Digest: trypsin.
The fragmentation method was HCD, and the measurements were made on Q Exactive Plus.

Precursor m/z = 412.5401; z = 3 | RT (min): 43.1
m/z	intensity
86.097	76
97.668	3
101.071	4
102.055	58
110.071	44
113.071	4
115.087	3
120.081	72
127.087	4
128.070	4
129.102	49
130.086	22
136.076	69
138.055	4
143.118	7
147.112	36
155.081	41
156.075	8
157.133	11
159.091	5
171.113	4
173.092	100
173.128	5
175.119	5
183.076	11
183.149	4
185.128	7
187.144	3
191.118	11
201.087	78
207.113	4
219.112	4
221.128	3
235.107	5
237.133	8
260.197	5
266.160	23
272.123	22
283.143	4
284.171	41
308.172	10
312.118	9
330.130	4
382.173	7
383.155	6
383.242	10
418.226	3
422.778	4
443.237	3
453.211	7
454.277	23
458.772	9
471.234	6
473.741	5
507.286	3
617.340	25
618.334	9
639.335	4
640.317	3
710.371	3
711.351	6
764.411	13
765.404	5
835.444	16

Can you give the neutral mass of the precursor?
Taking the proton mass 1.00728 off the m/z and then multiplying by 3 gives 1234.598 Da.

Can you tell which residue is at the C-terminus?
Lysine, i.e. K.

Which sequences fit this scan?
AEAEAFYAVHK - almost certain, 99%

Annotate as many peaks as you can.
ion	m/z
y1	147.112
y2	284.171
y3	383.242
y4	454.277
y5	617.340
y6	764.411
y7	835.444
y7++	418.226
b2	201.087
b3	272.123
y1-H2O	129.102
y1-NH3	130.086
y2-H2O	266.160
y8-H2O++	473.741
b2-H2O	183.076
b4-H2O	383.155
a2	173.092
internal AV-CO	143.118
internal AV	171.113
internal AF-CO	191.118
internal YA-CO	207.113
internal AF	219.112
internal YA	235.107
internal VH	237.133
internal AVH	308.172
internal EAE-H2O	312.118
internal EAE	330.130
internal AFY	382.173
internal AFYA	453.211
internal YAVH	471.234
imm(E)	102.055
imm(H)	110.071
imm(F)	120.081
imm(Y)	136.076

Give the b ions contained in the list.
b2 and b3.

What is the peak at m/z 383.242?
For m/z 383.242, the assignment is y3: the last 3 residues (VHK), charge 1+.

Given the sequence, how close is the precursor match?
The expected m/z is 412.5400, making the error +0.2 ppm.